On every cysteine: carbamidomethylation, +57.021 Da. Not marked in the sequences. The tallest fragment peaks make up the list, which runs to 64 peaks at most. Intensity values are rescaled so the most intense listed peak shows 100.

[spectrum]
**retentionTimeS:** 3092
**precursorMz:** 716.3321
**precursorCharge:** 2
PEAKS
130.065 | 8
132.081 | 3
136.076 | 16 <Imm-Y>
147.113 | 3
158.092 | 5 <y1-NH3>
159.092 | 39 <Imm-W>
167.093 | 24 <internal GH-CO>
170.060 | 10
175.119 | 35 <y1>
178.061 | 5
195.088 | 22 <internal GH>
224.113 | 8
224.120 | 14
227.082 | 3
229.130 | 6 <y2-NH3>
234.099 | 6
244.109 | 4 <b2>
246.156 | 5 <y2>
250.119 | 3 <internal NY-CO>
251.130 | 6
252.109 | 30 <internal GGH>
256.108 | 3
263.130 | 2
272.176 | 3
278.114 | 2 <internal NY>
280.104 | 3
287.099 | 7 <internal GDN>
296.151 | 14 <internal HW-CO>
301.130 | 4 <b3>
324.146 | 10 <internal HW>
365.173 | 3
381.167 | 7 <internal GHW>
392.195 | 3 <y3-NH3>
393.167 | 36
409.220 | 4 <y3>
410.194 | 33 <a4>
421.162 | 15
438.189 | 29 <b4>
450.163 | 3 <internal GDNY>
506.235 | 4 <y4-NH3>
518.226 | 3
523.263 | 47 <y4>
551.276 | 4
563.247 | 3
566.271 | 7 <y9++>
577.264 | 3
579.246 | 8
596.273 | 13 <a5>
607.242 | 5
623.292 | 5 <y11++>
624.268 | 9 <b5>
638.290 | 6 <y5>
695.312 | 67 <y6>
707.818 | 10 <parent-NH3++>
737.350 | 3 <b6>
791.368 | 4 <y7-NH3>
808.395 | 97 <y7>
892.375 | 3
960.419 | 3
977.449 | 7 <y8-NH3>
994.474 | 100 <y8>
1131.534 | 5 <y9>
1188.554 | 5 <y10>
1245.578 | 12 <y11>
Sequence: WGGHWLGDNYAR
Confidence in the match: 99%
Mods: none | Chemical formula: C66H86N20O17 | Calculated mass: 1430.6480 Da | Precursor mass error: +1.2 ppm | Share of listed intensity explained: 81% | Backbone bonds with an ion: 11 of 11 | Neutral mass: 1430.650 Da

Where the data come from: Organism(s): Homo sapiens. Recorded for this sample: clinical group: histologically normal; time: fetal; material: gut; extract: SDS-PAGE gel protein fractionation; method: gel fractionation, LTQ Orbitrap Velos; fraction: 02. For digestion, trypsin was used. Fragmentation by HCD.